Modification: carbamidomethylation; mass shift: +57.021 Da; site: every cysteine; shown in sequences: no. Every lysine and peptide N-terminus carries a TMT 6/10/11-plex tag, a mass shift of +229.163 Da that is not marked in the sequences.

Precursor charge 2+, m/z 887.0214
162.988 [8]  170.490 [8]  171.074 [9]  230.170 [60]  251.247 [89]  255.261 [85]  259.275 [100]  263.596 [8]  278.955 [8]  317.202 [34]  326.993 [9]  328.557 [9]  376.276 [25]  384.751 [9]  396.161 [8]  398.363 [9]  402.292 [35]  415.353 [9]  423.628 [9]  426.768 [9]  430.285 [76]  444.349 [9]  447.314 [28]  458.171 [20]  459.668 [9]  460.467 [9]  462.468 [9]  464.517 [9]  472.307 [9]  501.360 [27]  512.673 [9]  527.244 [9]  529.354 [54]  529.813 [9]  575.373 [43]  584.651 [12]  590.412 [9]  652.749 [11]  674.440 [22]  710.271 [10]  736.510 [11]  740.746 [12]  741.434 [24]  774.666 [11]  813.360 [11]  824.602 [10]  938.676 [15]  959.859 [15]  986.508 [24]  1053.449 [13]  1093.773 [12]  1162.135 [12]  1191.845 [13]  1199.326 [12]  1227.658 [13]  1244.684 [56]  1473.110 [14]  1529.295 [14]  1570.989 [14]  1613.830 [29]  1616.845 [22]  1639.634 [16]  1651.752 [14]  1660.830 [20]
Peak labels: 376.276 y1 | 447.314 y2 | 575.373 y3 | 674.440 y4 | 1244.684 y9 | 317.202 b1 | 430.285 b2 | 529.354 b3 | 741.434 b5 | 986.508 b7 | 1227.658 y9-17 | 402.292 a2 | 501.360 a3 | 458.171 int(PDMN) | 230.170 whole tag
Assignment: SLVPDMNLVQAK
Confidence: confident
Modified residues: only the fixed ones | Theoretical neutral mass: 1772.0272 Da | Precursor error: +0.6 ppm | Bonds covered: 9 of 11 | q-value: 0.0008 | Residues the ladder does not order: P4-D5, M6-N7

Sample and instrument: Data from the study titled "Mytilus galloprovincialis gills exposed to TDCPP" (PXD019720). The biological source of the sample is Mytilus galloprovincialis. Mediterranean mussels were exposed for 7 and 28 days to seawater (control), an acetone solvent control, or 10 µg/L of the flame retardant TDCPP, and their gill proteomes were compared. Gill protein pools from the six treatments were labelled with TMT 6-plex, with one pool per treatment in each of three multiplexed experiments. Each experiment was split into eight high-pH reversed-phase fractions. Sample conditions: run type: fraction series; material: gills; mixed conditions: control, solvent control (acetone) and TDCPP 10 µg/L at 7 and 28 days; extract: high pH reversed-phase peptide fraction; fraction: fraction 6. Proteins were digested with trypsin. MS instrument: LTQ Orbitrap Elite.